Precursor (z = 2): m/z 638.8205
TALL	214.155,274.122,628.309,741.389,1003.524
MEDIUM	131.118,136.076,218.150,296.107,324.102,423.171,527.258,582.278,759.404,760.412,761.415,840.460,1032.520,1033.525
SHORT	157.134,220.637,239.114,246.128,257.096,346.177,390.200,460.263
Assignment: IC(cam)YVITHGDAK, 99%
PTMs: carbamidomethylation on C2; Formula: C56H89N15O17S; Monoisotopic mass: 1275.6282 Da; Mass error: -1.3 ppm; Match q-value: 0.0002; Termini: one end was not made by the enzyme; Stretches of unproven order: G8-D9, A10-K11
Fragment annotation: y2 +AK = 218.15, y4 +GD = 390.20, y5 +H = 527.26, y6 +T = 628.31, y7 +I = 741.39, y8 +V = 840.46, y9 +Y = 1003.52, y10²⁺ +C(cam) = 582.28, b2 +IC(cam) = 274.12, a2 = 246.13, int TH = 239.11, int C(cam)Y-CO = 296.11, int C(cam)Y = 324.10, int C(cam)YV = 423.17, Y immonium = 136.08

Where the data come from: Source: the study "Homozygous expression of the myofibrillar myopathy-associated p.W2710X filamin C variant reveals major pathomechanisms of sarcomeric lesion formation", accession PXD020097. The origin of the sample is Mus musculus. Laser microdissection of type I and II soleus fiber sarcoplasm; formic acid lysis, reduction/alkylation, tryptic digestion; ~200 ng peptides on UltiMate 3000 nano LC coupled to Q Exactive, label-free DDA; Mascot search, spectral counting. Proteins were subjected to digestion with trypsin. Run on Q Exactive.